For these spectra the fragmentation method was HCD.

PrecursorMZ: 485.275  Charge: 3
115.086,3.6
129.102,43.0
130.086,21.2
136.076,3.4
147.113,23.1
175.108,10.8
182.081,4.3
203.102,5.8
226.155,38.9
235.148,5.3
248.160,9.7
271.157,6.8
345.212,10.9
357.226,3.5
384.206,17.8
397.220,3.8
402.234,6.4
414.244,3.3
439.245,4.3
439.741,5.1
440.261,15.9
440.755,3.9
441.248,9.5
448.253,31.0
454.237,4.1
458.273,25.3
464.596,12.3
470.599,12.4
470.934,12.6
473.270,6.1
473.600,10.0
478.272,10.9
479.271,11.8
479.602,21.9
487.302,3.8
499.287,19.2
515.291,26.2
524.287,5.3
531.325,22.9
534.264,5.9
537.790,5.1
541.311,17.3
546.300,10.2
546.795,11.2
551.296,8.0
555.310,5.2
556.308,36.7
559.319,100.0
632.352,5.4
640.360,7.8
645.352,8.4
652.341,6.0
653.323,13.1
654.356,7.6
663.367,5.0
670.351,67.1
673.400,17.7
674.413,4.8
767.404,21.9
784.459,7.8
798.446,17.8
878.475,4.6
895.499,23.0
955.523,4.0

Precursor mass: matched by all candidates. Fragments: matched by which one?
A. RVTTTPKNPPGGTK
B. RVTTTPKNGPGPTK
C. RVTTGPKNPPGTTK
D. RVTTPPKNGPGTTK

B, peptide RVTTTPKNGPGPTK. Matched b and y ion counts: 12 for A, 18 for B, 7 for C and 6 for D.

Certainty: 99%
Peak labels: 129.102 y1-H2O, 130.086 y1-NH3, 147.113 y1, 175.108 internal TT-CO, 203.102 internal TT, 226.155 internal PK, 248.160 y2, 271.157 b5-H2O++, 345.212 y3, 357.226 b3, 397.220 internal PKNG, 402.234 y4, 439.245 y9-H2O++, 439.741 y9-NH3++, 440.261 b4-H2O, 440.755 b8-H2O++, 441.248 b4-NH3, 448.253 y9++, 458.273 b4, 478.272 b9++, 479.271 prec-H2O+++, 479.602 prec-NH3+++, 499.287 y5, 531.325 a5, 541.311 b5-H2O, 546.300 b11-H2O++, 546.795 b11-NH3++, 551.296 internal PKNGPG, 555.310 b11++, 556.308 y6, 559.319 b5, 640.360 y13-H2O++, 645.352 b13-H2O++, 652.341 y7-H2O, 653.323 y7-NH3, 654.356 b13++, 670.351 y7, 784.459 b7, 798.446 y8, 878.475 y9-NH3, 895.499 y9, 955.523 b9